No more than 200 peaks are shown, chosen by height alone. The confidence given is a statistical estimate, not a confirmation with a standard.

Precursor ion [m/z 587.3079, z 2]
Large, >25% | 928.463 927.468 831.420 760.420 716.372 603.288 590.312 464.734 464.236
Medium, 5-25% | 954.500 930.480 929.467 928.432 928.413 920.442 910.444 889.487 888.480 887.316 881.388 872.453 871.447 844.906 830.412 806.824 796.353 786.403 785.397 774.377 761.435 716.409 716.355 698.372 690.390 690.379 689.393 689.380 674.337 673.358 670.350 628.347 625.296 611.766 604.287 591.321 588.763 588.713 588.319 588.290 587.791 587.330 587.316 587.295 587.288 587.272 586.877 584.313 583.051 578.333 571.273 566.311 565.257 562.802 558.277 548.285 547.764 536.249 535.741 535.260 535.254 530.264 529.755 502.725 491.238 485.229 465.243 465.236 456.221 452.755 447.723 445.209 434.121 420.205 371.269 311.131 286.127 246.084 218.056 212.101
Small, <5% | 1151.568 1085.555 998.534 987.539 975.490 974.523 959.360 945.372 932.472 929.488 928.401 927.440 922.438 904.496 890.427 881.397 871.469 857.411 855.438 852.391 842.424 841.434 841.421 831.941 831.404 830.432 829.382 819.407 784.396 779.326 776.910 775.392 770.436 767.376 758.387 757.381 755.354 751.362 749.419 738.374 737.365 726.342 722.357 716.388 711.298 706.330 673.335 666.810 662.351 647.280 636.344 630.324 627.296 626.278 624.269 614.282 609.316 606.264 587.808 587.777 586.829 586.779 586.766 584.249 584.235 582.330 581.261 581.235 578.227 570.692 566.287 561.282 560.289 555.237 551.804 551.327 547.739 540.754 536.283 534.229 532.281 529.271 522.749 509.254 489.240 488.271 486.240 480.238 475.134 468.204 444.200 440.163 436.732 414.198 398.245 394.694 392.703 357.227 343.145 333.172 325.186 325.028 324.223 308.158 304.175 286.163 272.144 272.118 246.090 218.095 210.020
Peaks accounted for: 491.238 [y4+] | 590.312 [y5+] | 689.380 [y6+] | 760.420 [y7+] | 888.480 [y8+] | 987.539 [y9+] | 414.198 [b4+] | 485.229 [b5+] | 584.313 [b6+] | 871.447 [y8-NH3+] | 1085.555 [y10-NH3+] | 468.204 [b5-NH3+] | 566.287 [b6-H2O+] | 690.379 [y6+ M+1] | 690.390 [y6+ M+1] | 872.453 [y8-NH3+ M+1] | 889.487 [y8+ M+1]
Best hit: ADVQAVVENTK, firm
Matched intensity: 13%
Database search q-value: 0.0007
Protein's organism: Candidatus Lokiarchaeum
Residues whose order the peaks leave open: A1-D2, E8-K11

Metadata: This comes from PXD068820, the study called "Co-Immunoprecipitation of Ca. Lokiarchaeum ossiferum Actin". Source organism: Candidatus Lokiarchaeum ossiferum. Sample details: material: formaldehyde-crosslinked cell lysate; treatment: IgG beads (control); extract: immunoprecipitation, on-bead digest. Digested with trypsin. The instrument in this experiment was timsTOF HT.